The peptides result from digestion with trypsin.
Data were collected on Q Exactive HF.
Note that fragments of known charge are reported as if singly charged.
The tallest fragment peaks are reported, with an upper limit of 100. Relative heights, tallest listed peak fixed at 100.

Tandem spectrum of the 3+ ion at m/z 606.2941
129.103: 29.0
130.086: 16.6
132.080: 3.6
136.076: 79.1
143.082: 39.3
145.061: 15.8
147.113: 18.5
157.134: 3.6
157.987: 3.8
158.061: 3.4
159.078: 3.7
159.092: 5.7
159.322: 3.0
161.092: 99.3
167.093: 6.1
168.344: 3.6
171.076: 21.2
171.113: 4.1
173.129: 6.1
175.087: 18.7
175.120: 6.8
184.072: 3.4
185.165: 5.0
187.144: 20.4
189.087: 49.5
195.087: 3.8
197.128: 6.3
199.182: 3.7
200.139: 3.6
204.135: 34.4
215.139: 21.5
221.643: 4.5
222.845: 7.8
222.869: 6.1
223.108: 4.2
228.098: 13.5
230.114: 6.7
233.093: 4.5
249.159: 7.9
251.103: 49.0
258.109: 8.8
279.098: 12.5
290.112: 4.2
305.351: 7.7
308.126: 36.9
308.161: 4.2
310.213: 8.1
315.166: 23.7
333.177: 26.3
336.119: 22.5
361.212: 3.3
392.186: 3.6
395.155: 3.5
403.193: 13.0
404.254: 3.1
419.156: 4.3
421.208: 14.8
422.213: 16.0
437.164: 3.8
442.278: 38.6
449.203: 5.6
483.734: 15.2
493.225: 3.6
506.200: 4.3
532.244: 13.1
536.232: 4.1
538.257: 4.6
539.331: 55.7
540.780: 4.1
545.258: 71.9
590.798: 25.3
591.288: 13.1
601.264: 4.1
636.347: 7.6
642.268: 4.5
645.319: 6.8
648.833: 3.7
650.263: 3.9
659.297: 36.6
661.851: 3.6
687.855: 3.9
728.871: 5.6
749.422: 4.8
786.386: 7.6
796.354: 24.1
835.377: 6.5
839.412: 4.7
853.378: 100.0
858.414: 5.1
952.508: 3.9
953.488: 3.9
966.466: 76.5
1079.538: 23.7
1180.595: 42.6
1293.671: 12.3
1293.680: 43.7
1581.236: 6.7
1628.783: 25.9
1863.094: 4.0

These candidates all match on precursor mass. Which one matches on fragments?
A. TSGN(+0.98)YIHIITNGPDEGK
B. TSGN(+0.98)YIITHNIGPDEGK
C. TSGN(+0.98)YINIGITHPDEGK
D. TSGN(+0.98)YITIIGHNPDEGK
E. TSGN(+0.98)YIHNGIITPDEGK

D, namely TSGN(+0.98)YITIIGHNPDEGK. Ion matches (b and y): 13 for A, 15 for B, 14 for C, 19 for D and 13 for E.

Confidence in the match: secure, 99%
Peak annotations:
| m/z | ion |
|---|---|
| 853.378 | y8 |
| 161.092 | a2 |
| 136.076 | Y immonium |
| 966.466 | y9 |
| 545.258 | y5 |
| 189.087 | b2 |
| 251.103 | internal N(+0.98)Y-CO |
| 1293.680 | y12 |
| 1180.595 | y11 |
| 659.297 | y6 |
| 204.135 | y2 |
| 129.103 | y1-H2O |
| 333.177 | y3 |
| 1628.783 | y15 |
| 590.798 | y11 2+ |
| 796.354 | y7 |
| 315.166 | y3-H2O |
| 1079.538 | y10 |
| 336.119 | internal GN(+0.98)Y |
| 215.139 | internal IT |
| 171.076 | b2-H2O |
| 187.144 | internal IT-CO |
| 147.113 | y1 |
| 130.086 | y1-NH3 |
| 422.213 | internal IGHN |
| 145.061 | internal SG |
| 483.734 | y9 2+ |
| 228.098 | b3-H2O |
| 279.098 | internal N(+0.98)Y |
| 786.386 | y14 2+ |
| 835.377 | y8-H2O |
| 197.128 | internal IT-H2O |
| 167.093 | y3 2+ |
| 728.871 | y13 2+ |
| 449.203 | internal GN(+0.98)YI |
| 858.414 | y16 2+ |
| 642.268 | y6-NH3 |
| 171.113 | internal IG |
| 195.087 | internal GH |